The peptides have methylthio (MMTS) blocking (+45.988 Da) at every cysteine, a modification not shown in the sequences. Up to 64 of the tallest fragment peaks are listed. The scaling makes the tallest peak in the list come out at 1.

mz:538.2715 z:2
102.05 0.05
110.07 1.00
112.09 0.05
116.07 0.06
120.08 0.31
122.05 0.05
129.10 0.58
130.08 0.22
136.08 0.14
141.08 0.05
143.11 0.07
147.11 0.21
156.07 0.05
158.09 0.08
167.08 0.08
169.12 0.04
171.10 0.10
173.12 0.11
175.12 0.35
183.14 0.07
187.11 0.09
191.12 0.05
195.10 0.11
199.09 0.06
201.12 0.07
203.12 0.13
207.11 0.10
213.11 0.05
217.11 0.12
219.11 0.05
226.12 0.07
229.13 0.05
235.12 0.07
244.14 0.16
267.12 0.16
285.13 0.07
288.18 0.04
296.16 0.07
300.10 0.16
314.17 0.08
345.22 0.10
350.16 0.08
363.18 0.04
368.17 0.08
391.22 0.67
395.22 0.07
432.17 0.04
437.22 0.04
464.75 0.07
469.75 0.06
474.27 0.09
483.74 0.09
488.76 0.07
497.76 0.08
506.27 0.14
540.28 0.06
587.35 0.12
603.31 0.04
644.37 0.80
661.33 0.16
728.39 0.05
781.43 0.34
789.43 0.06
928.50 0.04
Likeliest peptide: M(ox)FHGLEVAR, probability 0.99
Monoisotopic mass: 1074.5280 Da
Bond coverage: 6 of 8
Taxon: Campylobacter jejuni
Residues the ladder does not order: E6-A8
What each peak is: 175.12 y1, 474.27 y4, 587.35 y5, 644.37 y6, 781.43 y7, 391.22 y7++, 928.50 y8, 464.75 y8++, 432.17 b3, 158.09 y1-NH3, 229.13 y2-NH3, 368.17 b3-CH4SO, 267.12 a2, 506.27 prec-CH4SO++, 285.13 FH internal, 437.22 HGLE internal, 110.07 Imm-H, 120.08 Imm-F

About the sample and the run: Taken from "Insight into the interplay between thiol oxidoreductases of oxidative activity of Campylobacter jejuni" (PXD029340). Organism of origin: Campylobacter jejuni subsp. jejuni 81116. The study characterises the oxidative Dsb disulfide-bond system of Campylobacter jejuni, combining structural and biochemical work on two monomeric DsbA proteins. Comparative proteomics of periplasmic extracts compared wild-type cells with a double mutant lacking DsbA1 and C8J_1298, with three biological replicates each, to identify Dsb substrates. Conditions of this sample: strain: 81116; genome: CP000814; material: cells; extract: periplasmic proteins (osmotic shock, TCA precipitation); medium: BHI with 5% fetal bovine serum; time: 16-18 h; setting: microaerobic, 37 °C. Digested with trypsin. Analysis was carried out on Q Exactive.